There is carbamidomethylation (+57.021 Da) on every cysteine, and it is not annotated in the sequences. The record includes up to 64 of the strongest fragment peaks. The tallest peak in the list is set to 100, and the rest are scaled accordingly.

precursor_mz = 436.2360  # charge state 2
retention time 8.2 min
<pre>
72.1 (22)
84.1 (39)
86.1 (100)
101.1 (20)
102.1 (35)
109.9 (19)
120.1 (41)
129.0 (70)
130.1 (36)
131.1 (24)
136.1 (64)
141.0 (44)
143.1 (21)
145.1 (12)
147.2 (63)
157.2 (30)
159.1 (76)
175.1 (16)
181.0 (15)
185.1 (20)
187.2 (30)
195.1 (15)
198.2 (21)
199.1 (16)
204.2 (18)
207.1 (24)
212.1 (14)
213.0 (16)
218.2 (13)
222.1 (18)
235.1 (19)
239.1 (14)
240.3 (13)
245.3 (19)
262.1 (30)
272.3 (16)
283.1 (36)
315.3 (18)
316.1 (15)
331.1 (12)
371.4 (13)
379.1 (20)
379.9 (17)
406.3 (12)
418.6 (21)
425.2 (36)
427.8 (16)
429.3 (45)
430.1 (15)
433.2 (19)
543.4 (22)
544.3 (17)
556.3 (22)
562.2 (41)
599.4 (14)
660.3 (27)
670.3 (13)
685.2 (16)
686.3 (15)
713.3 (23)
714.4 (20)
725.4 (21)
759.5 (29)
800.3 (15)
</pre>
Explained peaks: Imm-L/I 86.1, y1 147.2, b2 159.1, b3-H2O 198.2, y2 218.2, y5++ 272.3, y4 429.3, y4 isotope 430.1, y5 543.4, y7 713.3, b8 725.4
Hits: {"GTGLNPNAK": "75%", "ADGAKANPK": "15%"}
More than one sequence is compatible with the scan.

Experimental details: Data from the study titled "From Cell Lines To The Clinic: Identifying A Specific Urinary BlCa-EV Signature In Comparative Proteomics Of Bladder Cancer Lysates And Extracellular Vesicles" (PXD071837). organism=Homo sapiens. The protease here was trypsin. Fragmentation was carried out by HCD, with Orbitrap Eclipse as the instrument. MS2 resolution: low (0.5 m/z tolerance).